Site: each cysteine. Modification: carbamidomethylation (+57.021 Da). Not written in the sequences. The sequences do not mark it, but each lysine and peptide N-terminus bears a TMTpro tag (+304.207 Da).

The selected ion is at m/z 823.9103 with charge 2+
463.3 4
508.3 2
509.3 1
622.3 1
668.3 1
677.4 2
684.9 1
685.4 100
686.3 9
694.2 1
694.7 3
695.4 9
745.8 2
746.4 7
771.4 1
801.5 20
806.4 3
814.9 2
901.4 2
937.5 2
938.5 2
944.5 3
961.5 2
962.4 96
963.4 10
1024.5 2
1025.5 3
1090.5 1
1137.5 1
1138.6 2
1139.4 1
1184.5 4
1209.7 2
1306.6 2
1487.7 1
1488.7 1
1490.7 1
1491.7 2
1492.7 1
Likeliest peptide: GTPADTDPPCGVR 90%
Modifications: only the fixed ones; Formula: C62[13C]7H112N18[15N]2O24S; Cleavages seen: 3 of 12; Protein: Secreted protein (KY5_3824, A0A291QB30); Protein positions: 280-292; Taxon: Streptomyces formicae
Interpreted peaks:
685.4 y6
901.4 y8
1184.5 y11
463.3 b2
746.4 b5
962.4 b7
944.5 b7-H2O
1138.6 b9-H2O
814.9 prec-H2O 2+
686.3 y6 M+1
963.4 b7 M+1
1139.4 b9-H2O M+1

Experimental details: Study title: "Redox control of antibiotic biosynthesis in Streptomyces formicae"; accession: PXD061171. The sample material stems from Streptomyces formicae. Sample details: material: whole-cell biomass; medium: SFM agar; time: 5 days growth. Protease used: trypsin. Instrument used: Orbitrap Eclipse. Fragmentation used: CID. Fragment masses are of low resolution, good to about 0.5 m/z.